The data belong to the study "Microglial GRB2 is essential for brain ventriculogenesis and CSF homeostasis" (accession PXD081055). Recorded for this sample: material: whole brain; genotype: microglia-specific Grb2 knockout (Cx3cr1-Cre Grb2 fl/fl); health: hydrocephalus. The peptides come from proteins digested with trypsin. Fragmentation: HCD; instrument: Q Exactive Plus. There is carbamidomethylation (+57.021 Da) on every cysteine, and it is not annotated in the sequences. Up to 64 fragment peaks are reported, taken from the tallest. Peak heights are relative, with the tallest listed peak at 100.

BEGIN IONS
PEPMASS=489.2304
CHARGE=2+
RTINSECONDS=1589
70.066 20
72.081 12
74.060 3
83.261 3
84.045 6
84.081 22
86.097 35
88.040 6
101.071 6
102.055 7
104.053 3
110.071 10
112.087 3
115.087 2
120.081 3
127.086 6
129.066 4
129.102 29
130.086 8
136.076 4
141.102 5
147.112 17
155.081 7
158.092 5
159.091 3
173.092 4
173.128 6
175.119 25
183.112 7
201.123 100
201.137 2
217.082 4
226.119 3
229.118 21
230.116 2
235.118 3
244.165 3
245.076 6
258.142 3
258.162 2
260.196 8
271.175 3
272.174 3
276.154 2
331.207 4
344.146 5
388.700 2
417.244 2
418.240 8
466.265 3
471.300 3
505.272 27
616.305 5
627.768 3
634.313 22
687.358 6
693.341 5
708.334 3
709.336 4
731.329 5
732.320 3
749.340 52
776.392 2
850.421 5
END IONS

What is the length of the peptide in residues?
9 amino acid residues.

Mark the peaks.
175.119  y1 +R
331.207  y3 +GV
418.240  y4 +S
505.272  y5 +S
634.313  y6 +E
749.340  y7 +D
229.118  b2 +DL
344.146  b3 +D
158.092  y1-NH3
616.305  y6-H2O
731.329  y7-H2O
732.320  y7-NH3
88.040  a1
201.123  a2
217.082  int ES
245.076  int DE
72.081  immonium V
84.045  immonium E-H2O
86.097  immonium L/I
102.055  immonium E
112.087  immonium R-NH3

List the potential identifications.
DLDESSGVR
Estimated probability: 99%
Close rivals: none

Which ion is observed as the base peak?
m/z 201.123 is due to a2, that is, the first 2 residues (DL), charge 1+, minus CO.

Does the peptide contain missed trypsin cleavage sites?
Zero missed sites.

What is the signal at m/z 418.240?
m/z: 418.240 | Ion: y4 | Description: the last 4 residues (SGVR), charge 1+